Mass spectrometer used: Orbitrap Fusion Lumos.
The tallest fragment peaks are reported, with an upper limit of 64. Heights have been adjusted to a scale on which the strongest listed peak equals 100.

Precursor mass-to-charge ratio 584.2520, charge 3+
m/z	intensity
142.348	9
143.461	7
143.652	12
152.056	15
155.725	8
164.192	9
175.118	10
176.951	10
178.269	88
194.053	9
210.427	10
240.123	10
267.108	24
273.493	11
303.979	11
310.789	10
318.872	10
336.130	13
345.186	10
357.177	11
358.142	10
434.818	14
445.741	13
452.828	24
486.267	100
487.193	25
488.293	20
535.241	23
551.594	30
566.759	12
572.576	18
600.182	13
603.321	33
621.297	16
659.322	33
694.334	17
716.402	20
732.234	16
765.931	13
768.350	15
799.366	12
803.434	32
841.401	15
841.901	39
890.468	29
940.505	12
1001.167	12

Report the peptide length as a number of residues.
It contains 15 residues.

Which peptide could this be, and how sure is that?
HES(ph)PSNESSLDKANR
Conf.: high, 98%

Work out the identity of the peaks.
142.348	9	unknown
143.461	7	unknown
143.652	12	unknown
152.056	15	unknown
155.725	8	unknown
164.192	9	unknown
175.118	10	y1+
176.951	10	unknown
178.269	88	unknown
194.053	9	unknown
210.427	10	unknown
240.123	10	unknown
267.108	24	b2+
273.493	11	unknown
303.979	11	unknown
310.789	10	unknown
318.872	10	unknown
336.130	13	b3-H3PO4+
345.186	10	unknown
357.177	11	unknown
358.142	10	unknown
434.818	14	unknown
445.741	13	y8++
452.828	24	unknown
486.267	100	unknown
487.193	25	unknown
488.293	20	y4+
535.241	23	unknown
551.594	30	precursor-H3PO4+++
566.759	12	unknown
572.576	18	unknown
600.182	13	b5-H2O+
603.321	33	y5+
621.297	16	unknown
659.322	33	y12++
694.334	17	unknown
716.402	20	y6+
732.234	16	b6+
765.931	13	unknown
768.350	15	unknown
799.366	12	unknown
803.434	32	y7+
841.401	15	unknown
841.901	39	unknown
890.468	29	y8+
940.505	12	unknown
1001.167	12	unknown

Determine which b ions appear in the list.
b2 and b6.